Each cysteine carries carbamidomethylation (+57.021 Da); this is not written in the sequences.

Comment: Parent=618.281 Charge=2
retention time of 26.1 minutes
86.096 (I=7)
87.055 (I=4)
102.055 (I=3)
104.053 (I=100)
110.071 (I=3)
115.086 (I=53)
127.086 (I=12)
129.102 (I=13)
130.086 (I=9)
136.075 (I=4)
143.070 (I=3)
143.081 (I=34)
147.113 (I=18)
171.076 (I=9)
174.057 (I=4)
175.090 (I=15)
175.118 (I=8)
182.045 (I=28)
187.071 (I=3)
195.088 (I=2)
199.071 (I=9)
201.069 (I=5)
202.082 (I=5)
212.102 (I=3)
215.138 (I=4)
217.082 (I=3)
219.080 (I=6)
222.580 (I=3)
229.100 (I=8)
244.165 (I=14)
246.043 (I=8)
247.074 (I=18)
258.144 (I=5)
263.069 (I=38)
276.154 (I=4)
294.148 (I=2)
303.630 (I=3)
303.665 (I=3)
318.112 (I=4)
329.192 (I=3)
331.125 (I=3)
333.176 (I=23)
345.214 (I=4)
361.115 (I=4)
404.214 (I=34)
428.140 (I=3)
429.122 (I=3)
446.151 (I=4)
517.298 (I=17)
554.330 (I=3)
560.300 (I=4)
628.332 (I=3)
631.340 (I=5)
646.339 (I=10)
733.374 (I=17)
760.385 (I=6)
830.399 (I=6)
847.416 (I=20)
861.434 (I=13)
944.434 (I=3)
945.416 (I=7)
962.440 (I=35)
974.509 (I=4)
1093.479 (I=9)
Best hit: AAMDNSEIAGEK
Chance of being right: 99%
Elemental formula: C49H82N14O21S
Bonds covered: 10 of 11
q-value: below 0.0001
Precursor neutral mass: 1234.547 Da
Peak annotations:
- 104.053: M immonium
- 115.086: a2
- 962.440: y9
- 143.081: b2
- 404.214: y4
- 333.176: y3
- 847.416: y8
- 147.113: y1
- 247.074: internal MD
- 733.374: y7
- 517.298: y5
- 129.102: y1-H2O
- 646.339: y6
- 130.086: y1-NH3
- 199.071: internal SE-H2O
- 1093.479: y10
- 86.096: L/I immonium
- 945.416: y9-NH3
- 219.080: internal MD-CO
- 202.082: internal NS
- 258.144: y2-H2O
- 446.151: internal DNSE
- 318.112: internal AMD
- 276.154: y2
- 87.055: N immonium
- 361.115: internal MDN
- 944.434: y9-H2O
- 217.082: internal SE
- 331.125: internal NSE
- 187.071: internal GE
- 102.055: E immonium
- 628.332: y6-H2O
Further peaks fit a co-eluting peptide: DM(ox)ITEASQTPK (2+), giving y2 244.165, b2 263.069, y3 345.214, y5 560.300, y6 631.340, y7 760.385, y8 861.434, y9 974.509

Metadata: Species in the dataset: Caenorhabditis elegans and Homo sapiens. The enzyme used for digestion was trypsin. Which instrument and fragmentation? Q Exactive HF and HCD.